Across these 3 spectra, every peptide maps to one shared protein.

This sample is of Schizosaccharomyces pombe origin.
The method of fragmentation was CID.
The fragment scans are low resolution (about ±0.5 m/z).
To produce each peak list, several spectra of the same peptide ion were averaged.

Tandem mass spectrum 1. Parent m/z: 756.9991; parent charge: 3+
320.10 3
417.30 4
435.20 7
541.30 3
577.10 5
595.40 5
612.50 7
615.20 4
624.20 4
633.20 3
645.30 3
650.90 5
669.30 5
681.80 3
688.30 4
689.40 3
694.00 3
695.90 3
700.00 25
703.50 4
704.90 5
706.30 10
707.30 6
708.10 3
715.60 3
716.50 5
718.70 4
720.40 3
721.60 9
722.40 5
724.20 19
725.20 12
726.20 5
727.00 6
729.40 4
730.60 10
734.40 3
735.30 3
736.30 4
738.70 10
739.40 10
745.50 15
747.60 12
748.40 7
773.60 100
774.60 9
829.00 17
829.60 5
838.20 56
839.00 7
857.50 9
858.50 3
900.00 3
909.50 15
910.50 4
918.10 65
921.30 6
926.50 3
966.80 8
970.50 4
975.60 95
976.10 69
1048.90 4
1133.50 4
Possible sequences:
* DGFDC(cam)EPSDIYLTSGASHAAR - confident
Peak assignments:
* 320.10 = b3
* 435.20 = b4
* 541.30 = y5
* 669.30 = y7
* 700.00 = y19^3+
* 706.30 = b6-18
* 707.30 = b6-18 isotope
* 724.20 = b6
* 739.40 = y8-17
* 773.60 = y15^2+
* 838.20 = y16^2+
* 857.50 = y9
* 858.50 = y9 isotope
* 918.10 = y17^2+
* 966.80 = y18-18^2+ or y18-17^2+
* 970.50 = y10
* 975.60 = y18^2+
* 1133.50 = y11

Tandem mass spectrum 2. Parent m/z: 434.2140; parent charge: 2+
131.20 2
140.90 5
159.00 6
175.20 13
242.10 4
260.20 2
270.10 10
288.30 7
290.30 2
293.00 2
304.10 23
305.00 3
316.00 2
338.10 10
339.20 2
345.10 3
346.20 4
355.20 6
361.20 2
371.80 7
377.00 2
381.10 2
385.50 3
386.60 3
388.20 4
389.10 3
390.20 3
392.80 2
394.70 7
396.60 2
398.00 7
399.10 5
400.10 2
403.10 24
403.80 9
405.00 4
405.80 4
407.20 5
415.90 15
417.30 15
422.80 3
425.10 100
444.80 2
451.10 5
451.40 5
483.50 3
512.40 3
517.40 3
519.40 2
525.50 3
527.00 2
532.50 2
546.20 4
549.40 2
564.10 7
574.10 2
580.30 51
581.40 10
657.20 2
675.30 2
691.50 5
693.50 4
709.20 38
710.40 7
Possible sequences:
* GTEYIER - confident
Peak assignments:
* 159.00 = b2
* 175.20 = y1
* 270.10 = b3-18
* 304.10 = y2
* 417.30 = y3
* 425.10 = p-18^2+
* 451.10 = b4
* 546.20 = b5-18
* 564.10 = b5
* 580.30 = y4
* 581.40 = y4 isotope
* 675.30 = b6-18
* 709.20 = y5

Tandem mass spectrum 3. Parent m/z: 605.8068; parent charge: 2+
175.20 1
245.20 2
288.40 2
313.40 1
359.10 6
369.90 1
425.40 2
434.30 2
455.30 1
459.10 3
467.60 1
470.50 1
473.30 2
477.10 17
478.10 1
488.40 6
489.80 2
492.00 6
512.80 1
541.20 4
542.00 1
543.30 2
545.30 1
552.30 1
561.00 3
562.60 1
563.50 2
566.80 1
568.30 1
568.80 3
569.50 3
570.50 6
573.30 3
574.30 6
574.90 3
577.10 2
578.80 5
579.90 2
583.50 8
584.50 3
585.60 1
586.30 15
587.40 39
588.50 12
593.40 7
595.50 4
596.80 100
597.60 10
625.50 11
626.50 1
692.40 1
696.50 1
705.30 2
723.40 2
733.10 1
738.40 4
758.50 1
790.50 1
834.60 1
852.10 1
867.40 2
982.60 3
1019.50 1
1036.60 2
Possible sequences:
* EVDEIHEALR - confident
Peak assignments:
* 288.40 = y2
* 359.10 = y3
* 434.30 = y7^2+
* 473.30 = b4
* 488.40 = y4
* 492.00 = y8^2+
* 586.30 = b5
* 596.80 = p-18^2+
* 625.50 = y5
* 626.50 = y5 isotope
* 723.40 = b6
* 738.40 = y6
* 982.60 = y8

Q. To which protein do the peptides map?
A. Putative alanine aminotransferase (alt1, Q10334).

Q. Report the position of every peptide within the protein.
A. DGFDCEPSDIYLTSGASHAAR (142-162), EVDEIHEALR (375-384), GTEYIER (471-477).

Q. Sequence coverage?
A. 38 of the 490 residues, or 8%.